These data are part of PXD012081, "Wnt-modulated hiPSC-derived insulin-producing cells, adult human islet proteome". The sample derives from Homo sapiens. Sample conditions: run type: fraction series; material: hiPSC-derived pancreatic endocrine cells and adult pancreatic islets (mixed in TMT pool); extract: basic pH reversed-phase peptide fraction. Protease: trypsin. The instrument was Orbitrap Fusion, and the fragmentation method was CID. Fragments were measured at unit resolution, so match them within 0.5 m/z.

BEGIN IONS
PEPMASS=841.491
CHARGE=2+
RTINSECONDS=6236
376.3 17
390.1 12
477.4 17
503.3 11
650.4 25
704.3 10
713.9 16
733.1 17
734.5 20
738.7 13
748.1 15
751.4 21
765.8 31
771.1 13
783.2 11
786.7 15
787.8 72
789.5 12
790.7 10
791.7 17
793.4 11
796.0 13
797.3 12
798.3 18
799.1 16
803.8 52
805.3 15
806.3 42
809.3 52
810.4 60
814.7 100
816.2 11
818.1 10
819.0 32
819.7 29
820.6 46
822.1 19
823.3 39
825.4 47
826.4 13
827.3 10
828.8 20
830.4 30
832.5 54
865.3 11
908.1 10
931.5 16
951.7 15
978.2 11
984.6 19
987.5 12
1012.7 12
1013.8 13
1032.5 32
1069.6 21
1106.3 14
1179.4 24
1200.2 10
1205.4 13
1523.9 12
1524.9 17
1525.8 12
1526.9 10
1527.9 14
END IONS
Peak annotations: 376.3 [y1+], 477.4 [y2+], 704.3 [y4+], 931.5 [y6+], 1032.5 [y7+], 390.1 [b1+], 503.3 [b2+], 650.4 [b3+], 751.4 [b4+]
Candidate sequences:
1. [+229.1629]-C[+57.0215]LFTVQQVTK[+229.1629] (99%)
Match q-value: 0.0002 | Source protein: Transcription termination factor 4, mitochondrial (MTERF4, Q7Z6M4) | Location: 205-214 | Neutral mass: 1680.967 Da | Residues whose order the peaks leave open: V5-Q6, Q7-V8